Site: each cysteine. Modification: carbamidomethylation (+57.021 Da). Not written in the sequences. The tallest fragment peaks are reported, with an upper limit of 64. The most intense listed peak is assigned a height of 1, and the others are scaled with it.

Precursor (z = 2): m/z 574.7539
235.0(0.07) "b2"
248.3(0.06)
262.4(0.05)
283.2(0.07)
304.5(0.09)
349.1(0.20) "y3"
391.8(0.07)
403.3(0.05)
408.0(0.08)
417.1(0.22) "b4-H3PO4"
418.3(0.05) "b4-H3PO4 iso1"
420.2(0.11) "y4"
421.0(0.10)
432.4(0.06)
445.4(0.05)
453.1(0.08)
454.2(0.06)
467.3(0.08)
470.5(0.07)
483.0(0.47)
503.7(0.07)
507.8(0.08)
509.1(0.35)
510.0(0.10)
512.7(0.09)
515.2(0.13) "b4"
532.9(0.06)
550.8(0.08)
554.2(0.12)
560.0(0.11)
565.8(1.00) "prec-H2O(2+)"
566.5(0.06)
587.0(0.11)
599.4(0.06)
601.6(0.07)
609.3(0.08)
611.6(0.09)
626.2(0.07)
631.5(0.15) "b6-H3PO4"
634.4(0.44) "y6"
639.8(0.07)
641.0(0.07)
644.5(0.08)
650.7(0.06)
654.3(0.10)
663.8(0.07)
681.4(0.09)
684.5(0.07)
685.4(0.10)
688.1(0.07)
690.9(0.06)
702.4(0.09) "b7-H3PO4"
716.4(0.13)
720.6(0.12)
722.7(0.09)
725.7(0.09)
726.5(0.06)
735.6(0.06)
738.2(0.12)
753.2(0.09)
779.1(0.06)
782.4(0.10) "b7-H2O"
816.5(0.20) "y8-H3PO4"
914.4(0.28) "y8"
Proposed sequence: SM(ox)S(ph)LTLASSR
Assignment confidence: probable
Competing matches: none in contention
Modifications: oxidation on M2 and phosphorylation on S3; Matched intensity: 39%; Residues whose order the peaks leave open: S1-M2, S3-L4, T5-L6, S8-R10

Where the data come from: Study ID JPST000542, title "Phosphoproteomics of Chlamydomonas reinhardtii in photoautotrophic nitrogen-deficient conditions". Sample details: organism: Chlamydomonas reinhardtii; material: cells; medium: photoautotrophic, nitrogen-deficient, air with 5% CO2. Proteins were subjected to digestion with trypsin. Measurements were performed with LTQ Orbitrap as the instrument. Expect fragment mass errors of up to 0.5 m/z.